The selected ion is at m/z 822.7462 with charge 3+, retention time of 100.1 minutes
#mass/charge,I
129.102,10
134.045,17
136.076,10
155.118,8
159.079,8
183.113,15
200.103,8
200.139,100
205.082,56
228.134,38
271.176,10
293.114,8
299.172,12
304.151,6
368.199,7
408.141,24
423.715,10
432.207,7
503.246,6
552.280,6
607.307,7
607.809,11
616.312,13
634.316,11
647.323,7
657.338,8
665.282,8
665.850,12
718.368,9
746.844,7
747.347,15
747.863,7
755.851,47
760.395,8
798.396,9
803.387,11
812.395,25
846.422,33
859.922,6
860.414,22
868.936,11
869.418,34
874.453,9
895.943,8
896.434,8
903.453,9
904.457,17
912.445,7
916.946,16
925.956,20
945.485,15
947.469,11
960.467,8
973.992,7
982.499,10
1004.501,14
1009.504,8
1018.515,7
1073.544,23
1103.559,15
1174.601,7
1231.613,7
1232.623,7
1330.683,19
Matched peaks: y(1) +D at 134.045, y(2) +A at 205.082, y(3) +V at 304.151, y(5) +AG at 432.207, y(6) +A at 503.246, b(2) +NL at 228.134, b(7) at 647.323, b(9) +LN at 874.453, b(10) +A at 945.485, b(11) +Q at 1073.544, b(12) +T at 1174.601, b(13) +G at 1231.613, b(13)++ at 616.312, b(14) +V at 1330.683, b(14)++ at 665.850, b(17)++ +YED at 869.418, b(18)++ +L at 925.956, b(19)++ +L at 982.499, b(13)-H2O++ at 607.307, b(14)-NH3++ at 657.338, b(16)-NH3++ at 803.387, b(17)-H2O++ at 860.414, b(18)-H2O++ at 916.946, b(19)-NH3++ at 973.992, b(20)-NH3++ at 1009.504, a(2) at 200.139, AQ internal at 200.103, YE internal at 293.114, LNA internal at 299.172, YED internal at 408.141, imm. Y at 136.076, b(13)-H2O++ isotope at 607.809, b(13) isotope at 1232.623
Putative peptide: NLPAGHGLNAQTGVYEDLLAAGVAD
Match probability: 0.99
Also possible: n/a
Modified residues: none | Elemental formula: C107H168N30O37 | Precursor error: -0.8 ppm | Intensity explained: 60% | Cleavages seen: 15 of 24 | Observed mass: 2465.217 Da | Peptide ends: one end was not made by the enzyme | Stretches of unproven order: N1-L2, P3-G7, L8-N9, Y15-D17, A21-G22

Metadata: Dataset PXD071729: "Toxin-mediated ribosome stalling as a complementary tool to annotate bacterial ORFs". The origin of the sample is Mycobacterium tuberculosis H37Rv. Protease: trypsin. What were the spectra measured on? Orbitrap Eclipse.